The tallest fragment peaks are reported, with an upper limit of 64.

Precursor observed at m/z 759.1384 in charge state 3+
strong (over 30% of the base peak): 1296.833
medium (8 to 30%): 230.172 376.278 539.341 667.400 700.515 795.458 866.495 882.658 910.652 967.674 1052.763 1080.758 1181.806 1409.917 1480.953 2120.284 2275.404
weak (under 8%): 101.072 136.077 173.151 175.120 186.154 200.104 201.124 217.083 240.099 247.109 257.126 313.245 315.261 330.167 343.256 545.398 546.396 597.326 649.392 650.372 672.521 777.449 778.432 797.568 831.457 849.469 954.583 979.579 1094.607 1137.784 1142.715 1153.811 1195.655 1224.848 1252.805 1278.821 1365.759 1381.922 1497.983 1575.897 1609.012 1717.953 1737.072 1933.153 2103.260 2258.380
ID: (tmt)-IK(tmt)PIGLTDIAQQYK(tmt)
Match confidence: 99%
Next best: none
Elemental formula: C97[13C]12H182N21[15N]3O27
Calculated mass: 2274.3920 Da
Error: +0.6 ppm
Explained intensity: 89%
Cleavages seen: 13 of 13
Source protein: Fructose-1,6-bisphosphate aldolase (fba, Q0KE54)
Protein positions: 332-345
Fragment matches: b8+ (1296.833), intact tag (230.172), y2+ (539.341), y1+ (376.278), b2+ (700.515), b9+ (1409.917), b5+ (967.674), y5+ (866.495), y3+ (667.400), b10+ (1480.953), p+ (2275.404), b6+ (1080.758), y4+ (795.458), b4+ (910.652), a6+ (1052.763), a4+ (882.658), b7+ (1181.806), y4-NH3+ (778.432), b1+ (343.256), a2+ (672.521), a9+ (1381.922), y3-NH3+ (650.372), y4-H2O+ (777.449), a1+ (315.261), y6+ (979.579), b11+ (1609.012), b8-H2O+ (1278.821), Imm-Q (101.072), Imm-Y (136.077), int AQ (200.104), y7+ (1094.607), a7+ (1153.811), y5-NH3+ (849.469), y8+ (1195.655), y12+ (1575.897), y13+ (1933.153), y3-H2O+ (649.392), b3+ (797.568), b12+ (1737.072), y10+ (1365.759), int PIGLTD (597.326), int LTD (330.167), int TD (217.083), int QQ (257.126)

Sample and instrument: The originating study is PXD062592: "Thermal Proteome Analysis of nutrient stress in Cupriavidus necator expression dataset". Sample: Cupriavidus necator H16. Sample conditions: strain: H16; material: cells. Proteolysis: trypsin. Data acquired on Q Exactive. The software merged each recognised isotope cluster into one peak at charge 1.